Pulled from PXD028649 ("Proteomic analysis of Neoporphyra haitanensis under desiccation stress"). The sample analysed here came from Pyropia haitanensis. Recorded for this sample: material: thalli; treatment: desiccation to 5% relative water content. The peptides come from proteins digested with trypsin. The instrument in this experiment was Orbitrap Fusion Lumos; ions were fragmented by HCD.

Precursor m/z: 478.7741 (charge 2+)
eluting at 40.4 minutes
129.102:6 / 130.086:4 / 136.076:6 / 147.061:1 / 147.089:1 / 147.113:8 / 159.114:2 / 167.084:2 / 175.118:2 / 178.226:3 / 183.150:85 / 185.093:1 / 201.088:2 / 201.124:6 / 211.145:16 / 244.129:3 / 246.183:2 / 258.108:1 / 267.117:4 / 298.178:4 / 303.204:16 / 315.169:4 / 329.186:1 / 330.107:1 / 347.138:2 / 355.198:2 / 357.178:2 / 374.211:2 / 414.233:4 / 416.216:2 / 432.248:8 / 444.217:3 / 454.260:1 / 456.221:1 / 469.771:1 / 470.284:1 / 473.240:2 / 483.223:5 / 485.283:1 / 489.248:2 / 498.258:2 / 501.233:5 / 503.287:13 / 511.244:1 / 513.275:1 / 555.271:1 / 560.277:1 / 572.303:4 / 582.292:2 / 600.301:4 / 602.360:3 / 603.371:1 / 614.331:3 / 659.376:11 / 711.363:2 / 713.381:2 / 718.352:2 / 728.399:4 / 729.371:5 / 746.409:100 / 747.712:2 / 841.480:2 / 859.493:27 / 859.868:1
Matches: {"PISGVAEGVK": "99%"}
PTMs: none | Chemical formula: C42H73N11O14 | Precursor mass error: -0.2 ppm | Explained intensity: 80% | Bond coverage: 9 of 9 | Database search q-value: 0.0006 | Protein: Allophycocyanin alpha chain (apcA, P59856) | Position in protein: 122-131 | Neutral mass: 955.534 Da | Termini: one end was not made by the enzyme | Stretches of unproven order: none
Ion assignments:
| m/z | ion |
|---|---|
| 147.113 | y1 |
| 246.183 | y2 |
| 303.204 | y3 |
| 432.248 | y4 |
| 503.287 | y5 |
| 602.360 | y6 |
| 659.376 | y7 |
| 746.409 | y8 |
| 859.493 | y9 |
| 211.145 | b2 |
| 298.178 | b3 |
| 355.198 | b4 |
| 711.363 | b8 |
| 129.102 | y1-H2O |
| 130.086 | y1-NH3 |
| 414.233 | y4-H2O |
| 728.399 | y8-H2O |
| 841.480 | y9-H2O |
| 183.150 | a2 |
| 469.771 | parent-H2O(2+) |
| 201.088 | int(AE) |
| 201.124 | int(IS) |
| 244.129 | int(SGV) |
| 258.108 | int(AEG) |
| 315.169 | int(SGVA) |
| 357.178 | int(GVAE) |